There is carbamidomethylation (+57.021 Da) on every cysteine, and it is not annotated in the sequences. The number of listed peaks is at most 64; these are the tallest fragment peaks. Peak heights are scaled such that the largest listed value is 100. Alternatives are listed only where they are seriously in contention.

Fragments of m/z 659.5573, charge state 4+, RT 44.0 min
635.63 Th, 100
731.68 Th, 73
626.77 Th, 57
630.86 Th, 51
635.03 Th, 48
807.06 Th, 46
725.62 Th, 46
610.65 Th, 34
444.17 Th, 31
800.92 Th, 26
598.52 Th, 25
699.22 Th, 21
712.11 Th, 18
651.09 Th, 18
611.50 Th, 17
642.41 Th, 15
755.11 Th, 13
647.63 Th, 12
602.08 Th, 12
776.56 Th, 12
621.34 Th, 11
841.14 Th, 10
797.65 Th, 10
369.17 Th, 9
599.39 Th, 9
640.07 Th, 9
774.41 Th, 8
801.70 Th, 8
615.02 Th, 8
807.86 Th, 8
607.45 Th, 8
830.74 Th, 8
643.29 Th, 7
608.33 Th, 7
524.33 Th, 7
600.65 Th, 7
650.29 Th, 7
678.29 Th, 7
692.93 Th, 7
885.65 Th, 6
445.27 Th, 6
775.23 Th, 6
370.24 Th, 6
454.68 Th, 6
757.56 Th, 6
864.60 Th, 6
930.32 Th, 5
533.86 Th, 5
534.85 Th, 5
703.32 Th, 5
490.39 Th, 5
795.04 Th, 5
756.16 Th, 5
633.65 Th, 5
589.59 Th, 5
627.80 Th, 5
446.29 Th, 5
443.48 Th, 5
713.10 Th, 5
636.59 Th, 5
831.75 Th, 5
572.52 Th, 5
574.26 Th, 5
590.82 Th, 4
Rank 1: ASREPHTEASFPLQESES[Phospho]PKEAK (confidence 80%) / ASREPHTEASFPLQES[Phospho]ESPKEAK (confidence 10%) / ASREPHTEAS[Phospho]FPLQESESPKEAK (confidence 5%)
Localization is not certain.
Source protein: Syncoilin (Sync, Q9EPM5)
Location: 15-37
Organism: Mus musculus
Annotation for the first candidate: 712.11: y12^2, 864.60: y15^2, 699.22: y18^3, 731.68: y19^3, 444.17: b4, 678.29: b6, 841.14: b15^2, 807.06: b21^3, 598.52: b11-18^2, 774.41: y20^3 or b21-98^3, 776.56: b14^2 or y13-18^2, 635.03: precursor-98^4, 445.27: b4+i

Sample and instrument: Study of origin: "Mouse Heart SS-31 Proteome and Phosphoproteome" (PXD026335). Sample source (organism): Mus musculus. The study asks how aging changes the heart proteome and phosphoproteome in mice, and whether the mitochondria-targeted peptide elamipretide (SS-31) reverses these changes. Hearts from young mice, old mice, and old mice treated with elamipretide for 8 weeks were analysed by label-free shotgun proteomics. Sample details: material: heart; extract: phosphopeptide enrichment (Fe-IMAC); method: LTQ Orbitrap Velos, CID ion trap MS/MS. Peptides were produced with trypsin as the protease. Spectra were acquired by CID fragmentation. The fragment scans are low resolution (about ±0.5 m/z).